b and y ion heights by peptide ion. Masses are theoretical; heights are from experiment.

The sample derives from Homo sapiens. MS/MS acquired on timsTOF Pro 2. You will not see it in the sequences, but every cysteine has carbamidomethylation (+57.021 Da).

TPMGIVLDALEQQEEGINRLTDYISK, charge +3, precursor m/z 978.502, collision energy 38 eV
330.148  0.54 [b(3)], 387.170  0.56 [b(4)], 498.280  0.19 [y(8) 2+], 500.254  0.32 [b(5)]
510.292  1.00 [y(4)], 599.322  0.19 [b(6)], 625.319  0.31 [y(5)], 704.875  0.09 [y(12) 2+]
712.406  0.35 [b(7)], 827.433  0.34 [b(8)], 898.470  0.46 [b(9)], 961.976  0.19 [y(16) 2+]
1011.554  0.10 [b(10)], 1018.518  0.29 [y(17) 2+], 1054.037  0.65 [y(18) 2+], 1104.570  0.18 [b(20) 2+]
1109.595  0.09 [y(9)], 1111.550  0.60 [y(19) 2+], 1168.092  0.18 [y(20) 2+], 1212.607  0.11 [b(22) 2+]
1217.627  0.24 [y(21) 2+], 1274.169  0.48 [y(22) 2+], 1302.679  0.20 [y(23) 2+], 1368.200  0.63 [y(24) 2+]

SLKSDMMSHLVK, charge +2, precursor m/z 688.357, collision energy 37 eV
416.250  0.44 [b(4)], 496.324  0.69 [y(4)], 714.397  0.21 [y(6)], 880.390  0.77 [b(8)]
1017.449  0.19 [b(9)], 1047.496  1.00 [y(9)], 1175.591  0.42 [y(10)]

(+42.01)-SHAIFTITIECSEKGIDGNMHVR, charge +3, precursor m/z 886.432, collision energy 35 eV
499.745  1.00 [y(9) 2+], 563.793  0.44 [y(10) 2+], 699.346  0.17 [b(6)], 766.359  0.42 [b(13) 2+]
830.406  0.85 [b(14) 2+], 923.433  0.68 [y(16) 2+], 979.975  0.76 [y(17) 2+], 998.484  0.88 [y(9)]
1126.579  0.98 [y(10)], 1155.604  0.95 [b(10)], 1160.575  0.17 [y(20) 2+], 1192.554  0.76 [b(21) 2+]
1255.621  0.76 [y(11)], 1315.635  0.69 [b(11)], 1531.710  0.19 [b(13)]

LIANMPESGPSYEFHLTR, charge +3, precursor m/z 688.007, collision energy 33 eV
227.175  0.73 [b(2)], 276.167  0.44 [y(2)], 298.213  0.22 [b(3)], 389.251  0.50 [y(3)]
412.255  0.34 [b(4)], 483.246  0.34 [y(7) 2+], 526.310  0.51 [y(4)], 526.762  0.19 [y(8) 2+]
543.296  0.39 [b(5)], 575.288  0.56 [y(9) 2+], 603.799  0.63 [y(10) 2+], 647.315  0.47 [y(11) 2+]
673.378  0.10 [y(5)], 711.836  0.81 [y(12) 2+], 760.362  1.00 [y(13) 2+], 802.421  0.30 [y(6)]
825.883  0.46 [y(14) 2+], 882.904  0.21 [y(15) 2+], 918.423  0.67 [y(16) 2+], 965.484  0.20 [y(7)]
1052.516  0.26 [y(8)], 1149.569  0.56 [y(9)], 1206.590  0.10 [y(10)], 1293.622  0.42 [y(11)]
1422.665  0.22 [y(12)], 1519.718  0.20 [y(13)]

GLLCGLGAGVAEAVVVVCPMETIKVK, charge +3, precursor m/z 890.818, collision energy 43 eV
246.181  0.59 [y(2)], 284.197  0.21 [b(3)], 374.276  0.44 [y(3)], 444.228  0.51 [b(4)]
473.276  0.21 [y(8) 2+], 487.360  0.38 [y(4)], 501.249  1.00 [b(5)], 553.291  0.09 [y(9) 2+]
588.408  0.34 [y(5)], 602.825  0.27 [y(10) 2+], 614.333  0.25 [b(6)], 652.359  0.24 [y(11) 2+]
671.354  0.09 [b(7)], 701.893  0.46 [y(12) 2+], 751.428  0.28 [y(13) 2+], 786.946  0.21 [y(14) 2+]
799.413  0.30 [b(9)], 848.491  0.19 [y(7)], 886.986  0.21 [y(16) 2+], 898.482  0.29 [b(10)]
945.544  0.27 [y(8)], 965.031  0.50 [y(18) 2+], 1000.550  0.47 [y(19) 2+], 1029.060  0.38 [y(20) 2+]
1085.602  0.35 [y(21) 2+], 1098.561  0.52 [b(12)], 1105.574  0.38 [y(9)], 1114.113  0.49 [y(22) 2+]
1169.598  0.11 [b(13)], 1194.128  0.09 [y(23) 2+], 1204.643  0.84 [y(10)], 1250.670  0.65 [y(24) 2+]
1268.667  0.10 [b(14)], 1303.711  0.38 [y(11)], 1367.735  0.09 [b(15)], 1402.780  0.35 [y(12)]
1501.848  0.34 [y(13)], 1572.885  0.12 [y(14)]

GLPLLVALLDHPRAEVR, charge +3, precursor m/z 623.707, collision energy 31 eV
268.166  0.59 [b(3)], 274.187  0.48 [y(2)], 381.250  0.43 [b(4)], 432.744  1.00 [y(7) 2+]
494.334  0.10 [b(5)], 546.799  0.32 [y(9) 2+], 593.402  0.42 [b(6)], 603.341  0.48 [y(10) 2+]
630.368  0.27 [y(5)], 638.860  0.44 [y(11) 2+], 688.394  0.71 [y(12) 2+], 744.936  0.25 [y(13) 2+]
801.478  0.64 [y(14) 2+], 850.004  0.51 [y(15) 2+], 864.480  0.37 [y(7)], 1205.675  0.11 [y(10)]

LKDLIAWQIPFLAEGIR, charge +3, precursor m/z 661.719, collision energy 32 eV
345.224  0.36 [y(3)], 420.753  0.49 [b(7) 2+], 451.758  0.92 [y(8) 2+], 470.297  0.58 [b(4)]
474.267  0.56 [y(4)], 484.782  0.16 [b(8) 2+], 545.304  0.90 [y(5)], 654.419  0.16 [b(6)]
658.388  0.52 [y(6)], 805.457  1.00 [y(7)], 902.509  0.66 [y(8)], 968.556  0.66 [b(8)]
1015.594  0.44 [y(9)], 1081.641  0.53 [b(9)]

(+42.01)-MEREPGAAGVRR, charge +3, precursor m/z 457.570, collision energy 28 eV
279.677  0.46 [y(5) 2+], 294.626  0.22 [b(4) 2+], 303.101  0.26 [b(2)], 331.220  0.26 [y(2)]
343.706  0.24 [y(7) 2+], 392.233  0.91 [y(8) 2+], 407.182  0.11 [b(7) 2+], 456.754  0.35 [y(9) 2+]
459.202  1.00 [b(3)], 487.310  0.25 [y(4)], 534.805  0.38 [y(10) 2+], 558.347  0.12 [y(5)]
588.245  0.63 [b(4)], 598.796  0.51 [b(11) 2+], 629.384  0.69 [y(6)], 686.406  0.28 [y(7)]
742.319  0.81 [b(6)], 783.458  0.13 [y(8)], 813.356  0.13 [b(7)], 884.393  0.44 [b(8)]
941.415  0.37 [b(9)]